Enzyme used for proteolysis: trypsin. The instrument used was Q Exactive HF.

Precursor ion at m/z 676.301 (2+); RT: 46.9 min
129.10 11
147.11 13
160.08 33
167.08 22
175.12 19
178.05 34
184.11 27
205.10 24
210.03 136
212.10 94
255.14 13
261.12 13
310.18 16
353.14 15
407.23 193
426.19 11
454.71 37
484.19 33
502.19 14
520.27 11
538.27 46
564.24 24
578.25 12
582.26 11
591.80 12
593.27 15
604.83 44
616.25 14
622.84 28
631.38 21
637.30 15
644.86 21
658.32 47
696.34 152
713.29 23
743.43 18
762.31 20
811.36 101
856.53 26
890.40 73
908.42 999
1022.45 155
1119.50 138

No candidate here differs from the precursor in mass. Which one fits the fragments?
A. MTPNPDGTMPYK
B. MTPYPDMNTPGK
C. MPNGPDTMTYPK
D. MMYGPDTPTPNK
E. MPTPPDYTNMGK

Candidate A. Matched b and y fragment ions: 11 for A, 3 for B, 3 for C, 1 for D and 2 for E.

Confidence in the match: very likely, 90%
Fragment assignments: 147.11 = y1 | 310.18 = y2 | 407.23 = y3 | 538.27 = y4 | 696.34 = y6 | 811.36 = y7 | 908.42 = y8 | 454.71 = y8²⁺ | 1022.45 = y9 | 1119.50 = y10 | 713.29 = b7 | 129.10 = y1-H2O | 890.40 = y8-H2O | 205.10 = a2 | 184.11 = PN-CO internal | 212.10 = PN internal | 261.12 = PY internal | 502.19 = PDGTM internal